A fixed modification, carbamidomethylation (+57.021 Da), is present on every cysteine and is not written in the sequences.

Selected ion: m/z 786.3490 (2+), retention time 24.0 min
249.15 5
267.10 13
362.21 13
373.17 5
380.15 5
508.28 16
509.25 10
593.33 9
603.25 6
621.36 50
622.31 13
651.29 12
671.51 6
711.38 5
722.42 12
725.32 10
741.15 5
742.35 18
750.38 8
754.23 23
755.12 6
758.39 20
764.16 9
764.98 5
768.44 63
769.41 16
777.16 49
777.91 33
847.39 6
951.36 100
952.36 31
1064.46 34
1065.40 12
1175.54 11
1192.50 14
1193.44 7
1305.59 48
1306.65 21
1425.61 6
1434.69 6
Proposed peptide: EHLQLPESECSDK (confidence 90%)
Theoretical neutral mass: 1570.6933 Da
Mass error: -6.3 ppm
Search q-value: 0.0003
Neutral mass: 1570.683 Da
Order not fixed by the main ion series: E1-H2, P6-E7, S8-E9, C10-K13
Fragment matches: 249.15 = b2-H2O | 267.10 = b2 | 362.21 = b3-H2O | 380.15 = b3 | 508.28 = b4 | 509.25 = y4 | 593.33 = a5 | 603.25 = b5-H2O | 621.36 = b5 | 622.31 = b5 isotope | 725.32 = y6 | 777.16 = precursor-H2O 2+ | 847.39 = b7 | 951.36 = y8 | 952.36 = y8 isotope | 1064.46 = y9 | 1065.40 = y9 isotope | 1175.54 = y10-NH3 | 1192.50 = y10 | 1193.44 = y10 isotope | 1305.59 = y11 | 1306.65 = y11 isotope

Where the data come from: Sample details: run type: standard; material: synthetic tryptic peptide pool. MS/MS on Orbitrap Fusion ETD, fragmentation by CID. MS2 resolution: low (0.5 m/z tolerance). Sample: chemically synthesised peptides.